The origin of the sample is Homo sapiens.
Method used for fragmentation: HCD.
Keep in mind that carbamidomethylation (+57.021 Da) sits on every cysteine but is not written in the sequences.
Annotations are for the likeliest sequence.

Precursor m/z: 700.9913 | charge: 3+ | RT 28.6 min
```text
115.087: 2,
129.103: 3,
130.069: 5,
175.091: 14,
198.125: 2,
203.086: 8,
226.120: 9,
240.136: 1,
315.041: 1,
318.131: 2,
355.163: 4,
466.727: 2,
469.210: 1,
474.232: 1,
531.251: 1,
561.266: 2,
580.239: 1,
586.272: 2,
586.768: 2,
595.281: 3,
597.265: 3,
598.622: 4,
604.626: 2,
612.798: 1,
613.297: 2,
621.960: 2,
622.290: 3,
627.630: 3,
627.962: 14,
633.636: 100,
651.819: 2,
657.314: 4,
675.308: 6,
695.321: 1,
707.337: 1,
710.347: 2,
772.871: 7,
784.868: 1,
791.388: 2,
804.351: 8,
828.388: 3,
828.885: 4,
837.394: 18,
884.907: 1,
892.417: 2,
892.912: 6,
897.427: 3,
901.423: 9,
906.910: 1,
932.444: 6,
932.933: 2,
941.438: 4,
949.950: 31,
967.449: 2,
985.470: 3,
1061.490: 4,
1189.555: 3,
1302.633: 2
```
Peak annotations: 175.09 [a2], 198.13 [internal PQ-CO], 203.09 [b2], 226.12 [internal PQ], 318.13 [y3], 355.16 [internal PQE], 466.73 [y8^2], 474.23 [y4], 531.25 [y9^2], 561.27 [y5], 586.27 [y10-H2O^2], 586.77 [y10-NH3^2], 595.28 [y10^2], 597.27 [internal PQENQ], 633.64 [y16^3], 651.82 [y11^2], 657.31 [y17^3], 675.31 [y6], 695.32 [parent-NH3^3], 707.34 [y12-NH3^2], 710.35 [internal PQENQL], 772.87 [y13^2], 804.35 [y7], 828.39 [y14-H2O^2], 828.89 [y14-NH3^2], 837.39 [y14^2], 892.91 [y15-NH3^2], 901.42 [y15^2], 932.44 [y8], 941.44 [y16-NH3^2], 949.95 [y16^2], 985.47 [y17^2], 1061.49 [y9], 1189.56 [y10], 1302.63 [y11]
Best hit: MAPQENQLQEKENSRPDS
Assignment confidence: almost certain, 99%
Alternatives: none
Molecular formula: C84H137N27O34S
Backbone bonds with an ion: 14 of 17
Protein: DNA repair protein XRCC4 (XRCC4, Q13426)
Organism: Homo sapiens
Neutral mass: 2099.952 Da
Stretches of unproven order: N6-Q7, P16-S18